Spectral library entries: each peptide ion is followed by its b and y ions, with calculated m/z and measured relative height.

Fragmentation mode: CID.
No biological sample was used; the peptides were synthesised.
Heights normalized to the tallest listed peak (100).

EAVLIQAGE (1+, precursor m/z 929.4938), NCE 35
300.155 4 b3
404.178 29 y4
413.239 11 b4
517.262 16 y5
526.324 29 b5
630.346 18 y6
654.382 41 b6
725.419 100 b7
729.414 9 y7
782.441 36 b8

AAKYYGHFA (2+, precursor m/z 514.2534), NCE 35
216.106 1 y4^2+
217.624 5 b4^2+
237.123 26 y2
271.176 12 b3
297.637 1 y5^2+
299.155 3 b5^2+
327.666 2 b6^2+
374.182 9 y3
379.169 2 y6^2+
396.195 90 b7^2+
431.204 29 y4
434.240 62 b4
443.216 77 y7^2+
469.730 81 b8^2+
478.735 45 y8^2+
594.267 60 y5
597.303 17 b5
654.325 13 b6
757.330 100 y6
791.383 68 b7
885.425 15 y7

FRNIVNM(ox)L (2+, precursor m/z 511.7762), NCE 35
279.137 16 y2
304.177 7 b2
372.711 3 b6^2+
393.180 64 y3
418.220 3 b3
438.242 41 y7^2+
446.229 91 b7^2+
492.249 15 y4
531.304 30 b4
605.333 1 y5
630.372 100 b5
719.376 7 y6
744.415 27 b6
875.477 2 y7
891.451 8 b7

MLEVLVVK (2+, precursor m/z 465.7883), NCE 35
245.132 27 b2
246.181 5 y2
345.250 4 y3
374.174 8 b3
400.268 2 y7^2+
458.334 5 y4
473.243 1 b4
557.402 15 y5
586.327 2 b5
685.395 5 b6
686.445 100 y6
784.464 3 b7
799.529 24 y7

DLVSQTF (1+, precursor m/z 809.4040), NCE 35
267.134 3 y2
328.187 10 b3
395.193 5 y3
415.219 6 b4
482.225 19 y4
543.277 23 b5
581.293 9 y5
644.325 100 b6

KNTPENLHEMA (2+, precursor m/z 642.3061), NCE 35
221.095 2 y2
243.145 5 b2
344.193 6 b3
350.138 2 y3
467.741 18 b8^2+
487.197 18 y4
532.262 100 b9^2+
570.288 5 b5
578.259 3 y10^2+
597.782 70 b10^2+
600.281 6 y5
684.331 3 b6
714.324 6 y6
797.415 15 b7
843.367 1 y7
934.474 25 b8
940.419 33 y8
1041.467 9 y9
1063.517 6 b9
1155.510 23 y10

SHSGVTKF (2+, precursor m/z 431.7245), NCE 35
166.086 27 y1
225.098 80 b2
276.163 3 y5^2+
285.138 3 b6^2+
294.181 33 y2
312.130 13 b3
349.185 40 b7^2+
369.152 3 b4
388.208 20 y7^2+
395.229 17 y3
468.220 20 b5
551.319 57 y5
569.268 37 b6
638.351 100 y6
697.363 30 b7

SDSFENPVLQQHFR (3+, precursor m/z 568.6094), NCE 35
175.119 2 y1
203.066 7 b2
290.098 2 b3
414.727 2 y6^2+
437.167 1 b4
459.246 1 y3
512.788 17 y8^2+
569.809 2 y9^2+
587.305 1 y4
634.331 35 y10^2+
707.865 30 y11^2+
715.363 3 y5
751.381 100 y12^2+
808.894 3 y13^2+
828.448 3 y6

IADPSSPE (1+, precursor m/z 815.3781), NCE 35
245.113 4 y2
300.155 1 b3
332.145 2 y3
397.208 1 b4
484.240 4 b5
516.230 36 y5
571.272 100 b6
631.257 16 y6
668.325 3 b7